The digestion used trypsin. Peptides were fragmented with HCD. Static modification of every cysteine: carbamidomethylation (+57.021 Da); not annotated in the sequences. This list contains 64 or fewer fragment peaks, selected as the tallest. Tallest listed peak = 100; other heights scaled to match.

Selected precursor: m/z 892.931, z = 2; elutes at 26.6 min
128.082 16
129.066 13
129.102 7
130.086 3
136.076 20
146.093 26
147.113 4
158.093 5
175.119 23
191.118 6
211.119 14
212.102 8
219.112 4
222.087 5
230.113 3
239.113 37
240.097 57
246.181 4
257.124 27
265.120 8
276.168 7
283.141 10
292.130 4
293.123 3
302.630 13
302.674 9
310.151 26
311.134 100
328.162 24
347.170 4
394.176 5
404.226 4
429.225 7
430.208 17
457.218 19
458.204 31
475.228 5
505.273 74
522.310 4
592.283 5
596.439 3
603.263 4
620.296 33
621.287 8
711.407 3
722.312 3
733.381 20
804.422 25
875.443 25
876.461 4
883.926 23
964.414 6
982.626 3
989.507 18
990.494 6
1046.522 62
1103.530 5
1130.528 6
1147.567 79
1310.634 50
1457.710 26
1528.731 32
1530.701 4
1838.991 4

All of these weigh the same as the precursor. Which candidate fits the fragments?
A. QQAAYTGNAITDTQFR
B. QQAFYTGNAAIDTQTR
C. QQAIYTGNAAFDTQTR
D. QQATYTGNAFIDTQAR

Answer: B

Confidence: 99%
Peak assignments: b3-NH3 at 311.134 | y11 at 1147.567 | y4 at 505.273 | y10 at 1046.522 | b2-NH3 at 240.097 | y12 at 1310.634 | b2-H2O at 239.113 | y5 at 620.296 | y14 at 1528.731 | b4-NH3 at 458.204 | b2 at 257.124 | y13 at 1457.710 | b3-H2O at 310.151 | y8 at 875.443 | y7 at 804.422 | b3 at 328.162 | p-H2O 2+ at 883.926 | y1 at 175.119 | Imm-Y at 136.076 | y6 at 733.381 | b4-H2O at 457.218 | y9 at 989.507 | int(YT) at 265.120 | int(TQ-H2O) at 212.102 | y2 at 276.168 | y8-H2O 2+ at 429.225 | y11-NH3 at 1130.528 | int(AF-CO) at 191.118 | b9-NH3 at 964.414 | b4 at 475.228 | y1-NH3 at 158.093 | int(QAF) at 347.170 | y3 at 404.226 | y5-NH3 at 603.263 | int(AF) at 219.112 | b6-NH3 at 722.312 | int(TQ) at 230.113